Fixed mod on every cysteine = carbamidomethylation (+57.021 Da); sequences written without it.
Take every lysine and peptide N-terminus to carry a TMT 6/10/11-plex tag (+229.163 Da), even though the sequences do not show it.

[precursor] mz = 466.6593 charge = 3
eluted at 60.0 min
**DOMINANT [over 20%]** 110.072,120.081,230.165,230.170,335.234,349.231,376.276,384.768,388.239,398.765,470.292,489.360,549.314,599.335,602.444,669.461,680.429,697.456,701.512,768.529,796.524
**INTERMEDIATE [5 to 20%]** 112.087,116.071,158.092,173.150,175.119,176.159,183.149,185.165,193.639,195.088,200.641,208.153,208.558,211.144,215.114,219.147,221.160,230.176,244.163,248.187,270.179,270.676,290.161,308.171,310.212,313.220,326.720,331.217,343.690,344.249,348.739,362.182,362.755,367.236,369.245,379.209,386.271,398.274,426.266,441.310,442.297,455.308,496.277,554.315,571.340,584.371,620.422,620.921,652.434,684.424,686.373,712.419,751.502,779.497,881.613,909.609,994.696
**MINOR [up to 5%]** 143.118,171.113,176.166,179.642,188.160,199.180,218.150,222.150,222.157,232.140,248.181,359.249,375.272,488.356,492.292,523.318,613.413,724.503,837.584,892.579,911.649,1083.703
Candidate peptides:
1) RTPIVIIK: 0.99
Molecular formula: C60[13C]8H122N14[15N]2O14
Calculated monoisotopic mass: 1396.9536 Da
Precursor mass error: +1.8 ppm
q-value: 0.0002
Protein: Scinderin (SCIN, Q9Y6U3)
Position in protein: 688-695
Neutral mass: 1396.956 Da
Order not shown by the fragments: none
Fragment matches: 112.09 immonium R-17 | 193.64 b1^2 | 230.17 tag ion | 244.16 b2^2 | 310.21 PIV internal | 349.23 b4^2 | 359.25 y1-17 | 376.28 y1 | 386.27 b1 | 398.77 b5^2 | 455.31 b6^2 | 470.29 b2-17 | 489.36 y2 | 584.37 b3 | 602.44 y3 | 669.46 a4 | 680.43 b4-17 | 697.46 b4 | 701.51 y4 | 768.53 a5 | 779.50 b5-17 | 796.52 b5 | 881.61 a6 | 892.58 b6-17 | 909.61 b6 | 911.65 y6
Probably mixed in: TGPNLHGLFGR [z=3] - 175.12 y1 | 232.14 y2 | 379.21 y3 | 388.24 b2 | 492.29 y4 | 549.31 y5 | 599.34 b4 | 686.37 y6 | 712.42 b5

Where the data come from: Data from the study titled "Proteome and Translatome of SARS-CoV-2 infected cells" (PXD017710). Sample from Homo sapiens. The sample: run type: fraction series; material: cells; fraction: 8. Proteins were digested with trypsin. Acquisition details: instrument Q Exactive HF, fragmentation HCD.